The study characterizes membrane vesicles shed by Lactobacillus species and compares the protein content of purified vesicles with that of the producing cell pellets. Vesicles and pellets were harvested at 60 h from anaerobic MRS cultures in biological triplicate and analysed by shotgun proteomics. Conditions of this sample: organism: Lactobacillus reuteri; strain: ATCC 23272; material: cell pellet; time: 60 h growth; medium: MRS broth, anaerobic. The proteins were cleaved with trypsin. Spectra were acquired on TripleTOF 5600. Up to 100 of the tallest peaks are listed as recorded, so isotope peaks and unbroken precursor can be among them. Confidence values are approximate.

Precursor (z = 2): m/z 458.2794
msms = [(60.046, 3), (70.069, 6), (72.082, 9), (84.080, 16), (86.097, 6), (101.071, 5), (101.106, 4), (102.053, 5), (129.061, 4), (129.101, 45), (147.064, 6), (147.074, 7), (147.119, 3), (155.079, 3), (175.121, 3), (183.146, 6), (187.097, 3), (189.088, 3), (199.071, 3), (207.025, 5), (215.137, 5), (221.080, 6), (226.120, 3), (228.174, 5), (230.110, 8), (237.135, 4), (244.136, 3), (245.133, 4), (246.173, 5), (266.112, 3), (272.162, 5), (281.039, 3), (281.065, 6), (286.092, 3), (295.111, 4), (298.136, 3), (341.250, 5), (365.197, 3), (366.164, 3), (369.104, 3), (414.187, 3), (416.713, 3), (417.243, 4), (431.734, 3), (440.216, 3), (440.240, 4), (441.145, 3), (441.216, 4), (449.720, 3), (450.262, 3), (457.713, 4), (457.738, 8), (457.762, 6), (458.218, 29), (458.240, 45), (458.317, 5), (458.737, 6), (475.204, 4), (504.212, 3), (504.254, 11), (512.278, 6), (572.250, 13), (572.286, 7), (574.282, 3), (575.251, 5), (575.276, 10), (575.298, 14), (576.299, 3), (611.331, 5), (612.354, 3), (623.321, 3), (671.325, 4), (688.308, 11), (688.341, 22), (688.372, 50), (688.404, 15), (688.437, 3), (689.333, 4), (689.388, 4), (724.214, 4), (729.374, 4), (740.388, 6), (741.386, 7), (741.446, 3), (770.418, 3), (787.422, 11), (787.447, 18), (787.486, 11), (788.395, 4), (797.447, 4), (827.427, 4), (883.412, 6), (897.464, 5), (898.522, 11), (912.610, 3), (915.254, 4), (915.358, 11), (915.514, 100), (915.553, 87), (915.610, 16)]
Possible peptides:
  KVLASQNR: 0.99
Calculated mass: 914.5298 Da; Cleavages seen: 5 of 7; Protein: Large ribosomal subunit protein uL24 (rplX, A5VLJ4); Location: 25-32; Organism: Limosilactobacillus reuteri; Measured neutral mass: 914.544 Da; Stretches of unproven order: S5-N7
Fragment annotation:
m/z 60.046: S immonium
m/z 72.082: V immonium
m/z 84.080: K-NH3 immonium
m/z 86.097: L/I immonium
m/z 101.071: Q immonium
m/z 101.106: a1+
m/z 175.121: y1+
m/z 228.174: b2+
m/z 341.250: b3+
m/z 504.254: y4+
m/z 575.298: y5+
m/z 576.299: y5+ isotope
m/z 688.372: y6+
m/z 741.446: b7+
m/z 770.418: y7-NH3+
m/z 787.447: y7+
m/z 915.553: precursor+